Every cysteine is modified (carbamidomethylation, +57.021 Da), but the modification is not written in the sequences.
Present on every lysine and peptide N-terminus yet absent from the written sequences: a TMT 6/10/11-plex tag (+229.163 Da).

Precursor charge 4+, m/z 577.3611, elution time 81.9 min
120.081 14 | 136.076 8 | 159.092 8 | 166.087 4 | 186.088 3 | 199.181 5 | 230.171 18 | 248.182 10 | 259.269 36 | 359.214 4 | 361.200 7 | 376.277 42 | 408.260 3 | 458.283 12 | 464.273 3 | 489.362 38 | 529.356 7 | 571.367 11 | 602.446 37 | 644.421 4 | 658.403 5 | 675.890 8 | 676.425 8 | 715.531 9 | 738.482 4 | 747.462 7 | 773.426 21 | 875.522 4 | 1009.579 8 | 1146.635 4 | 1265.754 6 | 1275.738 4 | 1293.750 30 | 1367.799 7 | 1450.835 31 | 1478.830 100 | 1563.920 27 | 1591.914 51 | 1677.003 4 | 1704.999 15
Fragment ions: 136.076 is imm(Y); 186.088 is GQ internal; 230.171 is cleaved tag; 359.214 is b1; 376.277 is y1; 458.283 is b2; 489.362 is y2; 571.367 is b3; 602.446 is y3; 658.403 is b4; 675.890 is b8^2; 715.531 is y4; 773.426 is b5; 1265.754 is a7; 1275.738 is b7-H2O; 1293.750 is b7; 1450.835 is a9; 1478.830 is b9; 1563.920 is a10; 1591.914 is b10; 1677.003 is a11; 1704.999 is b11
Top candidate: EVLSDYKGQLILIK (99%)
Modified residues: only the fixed ones; Precursor error: -3.3 ppm; Explained intensity: 77%; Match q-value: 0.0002; Protein: Ribosomal RNA small subunit methyltransferase H (rsmH, Q07876); Residues: 63-76; Protein's organism: Bacillus subtilis; Measured neutral mass: 2305.415 Da

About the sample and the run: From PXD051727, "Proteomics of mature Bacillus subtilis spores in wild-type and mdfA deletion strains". Species: Bacillus subtilis PY79. Conditions of this sample: strain: PY79; material: mature spores; extract: high pH reversed-phase peptide fraction; fraction: 7. Proteins were cut into peptides with trypsin. The instrument used was Orbitrap Fusion.